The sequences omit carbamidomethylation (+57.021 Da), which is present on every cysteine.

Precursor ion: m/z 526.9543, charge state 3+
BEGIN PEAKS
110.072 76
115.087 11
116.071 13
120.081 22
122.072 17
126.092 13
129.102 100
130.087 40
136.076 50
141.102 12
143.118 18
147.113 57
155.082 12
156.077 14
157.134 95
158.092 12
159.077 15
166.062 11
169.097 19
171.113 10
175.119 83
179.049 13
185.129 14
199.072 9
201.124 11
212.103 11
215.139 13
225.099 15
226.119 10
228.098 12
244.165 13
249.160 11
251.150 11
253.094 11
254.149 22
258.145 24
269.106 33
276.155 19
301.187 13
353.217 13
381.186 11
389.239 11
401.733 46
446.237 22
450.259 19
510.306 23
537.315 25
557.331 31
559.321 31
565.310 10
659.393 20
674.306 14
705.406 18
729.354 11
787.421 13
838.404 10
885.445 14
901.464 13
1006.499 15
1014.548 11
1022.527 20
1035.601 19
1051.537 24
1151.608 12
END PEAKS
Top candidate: AIKDHLETNPALEK (99%)
Monoisotopic mass: 1577.8413 Da; Mass error: -0.2 ppm; Bonds covered: 8 of 13; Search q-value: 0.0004; Species: Spodoptera frugiperda; Stretches of unproven order: A1-I2, K3-D4, E7-N9, P10-A11
Marked peaks:
- 110.072: H immonium
- 129.102: y1-H2O
- 130.087: y1-NH3
- 147.113: y1
- 157.134: a2
- 185.129: b2
- 258.145: y2-H2O
- 276.155: y2
- 381.186: int KDH
- 389.239: y3
- 446.237: b8-NH3^2
- 537.315: a5
- 557.331: y5
- 565.310: b5
- 901.464: y8
- 1014.548: y9
- 1022.527: b9
- 1151.608: y10

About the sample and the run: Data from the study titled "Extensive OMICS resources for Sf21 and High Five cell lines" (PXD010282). Species in the dataset: Spodoptera frugiperda and Trichoplusia ni. Experimental condition: strain: Sf21; material: cells; extract: tryptic peptides, high pH reversed-phase prefractionated; method: MaxQuant Andromeda peak list, HCD FTMS. Protease for the digest: trypsin. Note that fragments of known charge are reported as if singly charged.